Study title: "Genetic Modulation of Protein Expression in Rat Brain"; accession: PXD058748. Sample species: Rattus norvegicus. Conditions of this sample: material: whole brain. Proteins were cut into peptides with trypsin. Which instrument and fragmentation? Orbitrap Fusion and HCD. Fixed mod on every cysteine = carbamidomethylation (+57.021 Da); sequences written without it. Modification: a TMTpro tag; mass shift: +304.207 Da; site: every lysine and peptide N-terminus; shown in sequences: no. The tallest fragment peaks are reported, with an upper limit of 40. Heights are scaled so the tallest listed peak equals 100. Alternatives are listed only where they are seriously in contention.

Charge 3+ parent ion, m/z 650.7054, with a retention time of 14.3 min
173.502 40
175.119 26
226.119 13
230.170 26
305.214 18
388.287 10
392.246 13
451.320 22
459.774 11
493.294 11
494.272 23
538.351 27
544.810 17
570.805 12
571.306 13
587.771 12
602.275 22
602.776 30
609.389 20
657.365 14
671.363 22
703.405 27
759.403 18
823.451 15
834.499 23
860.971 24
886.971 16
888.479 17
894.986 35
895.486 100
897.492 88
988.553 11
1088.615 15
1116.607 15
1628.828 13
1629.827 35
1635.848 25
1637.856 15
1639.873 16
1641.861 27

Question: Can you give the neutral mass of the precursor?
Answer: M = (m/z − 1.00728) × 3 = 1949.094 Da.

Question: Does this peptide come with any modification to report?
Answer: No, none.

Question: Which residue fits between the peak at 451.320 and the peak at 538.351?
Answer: Between the peaks lies a gap of 87.031, matching serine (S), for which the residue mass is 87.032.

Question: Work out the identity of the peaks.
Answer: {"451.320": "y1 +K", "538.351": "y2 +S", "609.389": "y3 +A", "834.499": "y5 +PQ", "392.246": "b1 +S", "493.294": "b2 +T", "988.553": "b7", "1116.607": "b8 +Q", "671.363": "b10++ +PQ", "703.405": "b4-NH3", "1088.615": "a8", "305.214": "cleaved tag"}

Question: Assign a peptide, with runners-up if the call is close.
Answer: STARPNGQPQASK
How sure: 0.99

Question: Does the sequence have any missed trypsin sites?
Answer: It has none.

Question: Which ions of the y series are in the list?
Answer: y1, y2, y3 and y5.

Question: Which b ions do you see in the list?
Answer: b1, b2, b7, b8 and b10.

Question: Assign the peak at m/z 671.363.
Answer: Ion: b10++. m/z: 671.363. Corresponds to the first 10 residues (STARPNGQPQ), charge 2+.